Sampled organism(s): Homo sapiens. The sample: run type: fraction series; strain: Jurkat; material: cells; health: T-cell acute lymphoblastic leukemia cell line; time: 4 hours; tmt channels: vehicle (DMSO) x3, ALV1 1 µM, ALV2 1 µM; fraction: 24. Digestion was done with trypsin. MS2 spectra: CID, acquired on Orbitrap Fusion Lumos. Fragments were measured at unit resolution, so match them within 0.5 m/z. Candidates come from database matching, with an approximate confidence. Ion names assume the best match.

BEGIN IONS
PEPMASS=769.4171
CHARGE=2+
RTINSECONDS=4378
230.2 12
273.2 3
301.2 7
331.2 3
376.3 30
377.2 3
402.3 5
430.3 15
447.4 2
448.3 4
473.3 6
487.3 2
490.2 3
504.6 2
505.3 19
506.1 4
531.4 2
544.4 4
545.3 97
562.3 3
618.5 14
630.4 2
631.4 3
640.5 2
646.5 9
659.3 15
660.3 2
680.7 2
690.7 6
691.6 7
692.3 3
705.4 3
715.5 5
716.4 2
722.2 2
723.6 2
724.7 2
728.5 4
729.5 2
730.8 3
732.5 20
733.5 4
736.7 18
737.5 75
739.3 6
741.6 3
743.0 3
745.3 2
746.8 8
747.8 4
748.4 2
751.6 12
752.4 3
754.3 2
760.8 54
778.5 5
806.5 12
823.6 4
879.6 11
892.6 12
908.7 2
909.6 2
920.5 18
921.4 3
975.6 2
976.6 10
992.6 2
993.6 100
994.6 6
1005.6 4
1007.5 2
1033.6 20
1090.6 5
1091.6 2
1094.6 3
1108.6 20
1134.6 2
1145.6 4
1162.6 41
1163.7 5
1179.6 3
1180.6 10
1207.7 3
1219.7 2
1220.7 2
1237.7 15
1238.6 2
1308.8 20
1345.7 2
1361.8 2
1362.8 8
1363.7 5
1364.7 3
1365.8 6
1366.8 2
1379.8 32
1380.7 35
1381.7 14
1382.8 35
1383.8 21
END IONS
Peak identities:
  273.2 a1
  301.2 b1
  376.3 y1
  377.2 y1 isotope
  402.3 a2
  430.3 b2
  487.3 y2-H2O
  505.3 y2
  545.3 b3
  618.5 y3
  631.4 a4
  659.3 b4
  660.3 b4 isotope
  715.5 y4-NH3
  716.4 y4-NH3 isotope
  732.5 y4
  733.5 y4 isotope
  760.8 precursor-H2O^2
  778.5 a5
  806.5 b5
  879.6 y5
  920.5 b6
  921.4 b6 isotope
  975.6 y6-H2O
  976.6 y6-NH3
  993.6 y6
  994.6 y6 isotope
  1005.6 a7
  1033.6 b7
  1090.6 y7-H2O
  1108.6 y7
  1134.6 a8
  1145.6 b8-NH3
  1162.6 b8
  1163.7 b8 isotope
  1219.7 y8-H2O
  1220.7 y8-NH3
  1237.7 y8
  1238.6 y8 isotope
Best hit: [TMT6plex]-AEDNFNLEK[TMT6plex] [high]
Mods: a TMT 6/10/11-plex tag on the N-terminus and a TMT 6/10/11-plex tag on K9
Chemical formula: C62[13C]8H110N14[15N]2O22
Calculated monoisotopic mass: 1536.8190 Da
Mass error: +0.4 ppm
Share of listed intensity explained: 56%
Bond coverage: 8 of 8
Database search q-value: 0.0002
Source protein: Protein polybromo-1 (PBRM1, Q86U86)
Order not fixed by the main ion series: none